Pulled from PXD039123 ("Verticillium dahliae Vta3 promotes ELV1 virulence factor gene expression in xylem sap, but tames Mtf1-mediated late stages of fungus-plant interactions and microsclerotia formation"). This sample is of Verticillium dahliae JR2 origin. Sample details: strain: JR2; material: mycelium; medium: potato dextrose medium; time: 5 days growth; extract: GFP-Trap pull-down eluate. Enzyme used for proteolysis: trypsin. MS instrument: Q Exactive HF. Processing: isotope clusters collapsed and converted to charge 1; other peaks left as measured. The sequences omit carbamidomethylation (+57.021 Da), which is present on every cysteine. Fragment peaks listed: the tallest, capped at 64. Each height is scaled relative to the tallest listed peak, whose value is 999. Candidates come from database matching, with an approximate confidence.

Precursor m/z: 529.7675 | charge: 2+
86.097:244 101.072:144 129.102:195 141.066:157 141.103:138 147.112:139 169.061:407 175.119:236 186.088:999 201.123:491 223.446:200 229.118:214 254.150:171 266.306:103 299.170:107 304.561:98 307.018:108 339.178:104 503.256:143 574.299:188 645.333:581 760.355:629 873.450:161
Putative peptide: ANLDAAEQAR (near certain)
PTMs: none | Cleavages seen: 6 of 9 | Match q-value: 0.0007 | Protein: Altered inheritance of mitochondria protein 41 (AIM41, A0AA45AS33) | Protein positions: 100-109 | Residues whose order the peaks leave open: A1-N2, E7-A9
Peak labels: 86.097: immonium L/I; 101.072: immonium Q; 169.061: b(2)-NH3; 175.119: y(1); 186.088: b(2); 201.123: internal LD-CO; 229.118: internal LD; 299.170: b(3); 503.256: y(4); 574.299: y(5); 645.333: y(6); 760.355: y(7); 873.450: y(8)